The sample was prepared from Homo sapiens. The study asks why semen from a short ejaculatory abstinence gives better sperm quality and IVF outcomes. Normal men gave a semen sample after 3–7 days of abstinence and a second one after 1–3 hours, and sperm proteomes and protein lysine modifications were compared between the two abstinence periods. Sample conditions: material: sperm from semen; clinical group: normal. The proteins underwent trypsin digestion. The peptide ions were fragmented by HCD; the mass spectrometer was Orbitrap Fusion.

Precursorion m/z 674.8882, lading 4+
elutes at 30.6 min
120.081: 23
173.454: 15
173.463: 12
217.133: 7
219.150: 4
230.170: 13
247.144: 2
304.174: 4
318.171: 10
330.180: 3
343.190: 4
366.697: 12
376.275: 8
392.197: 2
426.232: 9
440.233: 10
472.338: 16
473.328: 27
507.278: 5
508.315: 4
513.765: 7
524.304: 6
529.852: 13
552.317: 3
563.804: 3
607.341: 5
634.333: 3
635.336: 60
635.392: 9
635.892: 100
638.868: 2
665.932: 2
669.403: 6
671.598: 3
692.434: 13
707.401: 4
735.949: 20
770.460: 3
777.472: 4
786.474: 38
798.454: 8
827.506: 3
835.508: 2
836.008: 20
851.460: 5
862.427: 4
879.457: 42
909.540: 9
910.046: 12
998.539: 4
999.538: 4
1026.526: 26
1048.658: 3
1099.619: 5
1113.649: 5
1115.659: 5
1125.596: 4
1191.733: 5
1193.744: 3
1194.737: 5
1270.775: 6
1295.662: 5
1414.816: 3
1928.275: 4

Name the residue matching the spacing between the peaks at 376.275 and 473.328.
The separation is 97.053, consistent with proline (P) at residue mass 97.053.

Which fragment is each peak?
| m/z | ion |
|---|---|
| 376.275 | y1 |
| 473.328 | y2 |
| 472.338 | y4++ |
| 529.852 | y5++ |
| 1270.775 | y7 |
| 635.892 | y7++ |
| 692.434 | y8++ |
| 735.949 | y9++ |
| 786.474 | y10++ |
| 836.008 | y11++ |
| 909.540 | y12++ |
| 507.278 | b2 |
| 635.336 | b3 |
| 879.457 | b5 |
| 1026.526 | b6 |
| 1125.596 | b7 |
| 777.472 | y10-H2O++ |
| 862.427 | b5-NH3 |
| 1295.662 | b9-H2O |
| 607.341 | a3 |
| 851.460 | a5 |
| 219.150 | int(FV-CO) |
| 247.144 | int(FV) |
| 392.197 | int(PFF) |
| 798.454 | int(PDDK[TMT6plex]I) |
| 120.081 | imm(F) |
| 230.170 | tag ion |
| 910.046 | y12++ isotope |

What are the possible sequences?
{"[TMT6plex]-YNQPFFVTSLPDDK[TMT6plex]IPK[TMT6plex]": "99%"}

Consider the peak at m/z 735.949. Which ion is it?
The annotation at m/z 735.949 is y9++, which stands for the last 9 residues (SLPDDKIPK), charge 2+.

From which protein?
Tripeptidyl-peptidase 2 (TPP2, P29144), residues 945 to 961.